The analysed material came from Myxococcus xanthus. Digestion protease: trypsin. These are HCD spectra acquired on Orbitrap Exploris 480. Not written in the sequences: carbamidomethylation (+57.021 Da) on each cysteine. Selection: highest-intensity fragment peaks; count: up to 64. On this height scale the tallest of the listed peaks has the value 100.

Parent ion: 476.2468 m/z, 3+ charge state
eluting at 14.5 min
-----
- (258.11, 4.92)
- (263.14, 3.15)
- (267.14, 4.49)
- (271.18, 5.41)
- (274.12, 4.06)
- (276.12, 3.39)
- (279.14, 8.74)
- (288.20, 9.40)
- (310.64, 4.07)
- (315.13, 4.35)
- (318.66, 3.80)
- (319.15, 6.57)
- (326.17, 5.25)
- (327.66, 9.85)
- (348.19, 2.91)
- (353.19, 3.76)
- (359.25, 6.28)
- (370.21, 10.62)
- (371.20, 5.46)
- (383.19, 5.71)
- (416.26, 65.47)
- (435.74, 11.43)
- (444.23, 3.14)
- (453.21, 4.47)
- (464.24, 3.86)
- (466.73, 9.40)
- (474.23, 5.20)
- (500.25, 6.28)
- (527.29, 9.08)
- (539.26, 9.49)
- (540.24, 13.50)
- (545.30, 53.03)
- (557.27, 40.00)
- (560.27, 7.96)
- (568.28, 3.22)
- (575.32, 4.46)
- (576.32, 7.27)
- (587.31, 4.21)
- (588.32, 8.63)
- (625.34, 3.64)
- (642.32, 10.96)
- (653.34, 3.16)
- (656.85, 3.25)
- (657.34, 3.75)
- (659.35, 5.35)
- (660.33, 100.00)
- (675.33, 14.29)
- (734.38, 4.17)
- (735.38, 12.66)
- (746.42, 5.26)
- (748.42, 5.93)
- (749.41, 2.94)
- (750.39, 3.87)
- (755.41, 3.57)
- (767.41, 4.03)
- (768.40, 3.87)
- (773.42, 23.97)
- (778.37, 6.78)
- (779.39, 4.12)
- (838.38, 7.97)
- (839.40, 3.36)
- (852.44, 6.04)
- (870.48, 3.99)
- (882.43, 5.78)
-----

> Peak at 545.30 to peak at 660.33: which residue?
The distance between the peaks is 115.03, which fits the residue mass of aspartate (D), 115.03.

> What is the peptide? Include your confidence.
NKQEGPLDEGALR
ID confidence: near certain, 99%

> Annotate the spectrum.
288.20  y_2+ +LR
416.26  y_4+ +GA
545.30  y_5+ +E
660.33  y_6+ +D
773.42  y_7+ +L
435.74  y_8++ +P
464.24  y_9++ +G
656.85  y_12++ +KQE
371.20  b_3+ +NKQ
500.25  b_4+ +E
557.27  b_5+ +G
279.14  b_5++
327.66  b_6++ +P
882.43  b_8+ +LD
271.18  y_2-NH3+
527.29  y_5-H2O+
642.32  y_6-H2O+
353.19  b_3-H2O+
539.26  b_5-H2O+
540.24  b_5-NH3+
318.66  b_6-H2O++
319.15  b_6-NH3++
258.11  int. QE
315.13  int. QEG
326.17  int. PLD
383.19  int. GPLD

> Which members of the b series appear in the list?
b3, b4, b5, b6 and b8.

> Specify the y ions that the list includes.
y2, y4, y5, y6, y7, y8, y9 and y12.

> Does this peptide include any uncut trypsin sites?
1, namely after K2.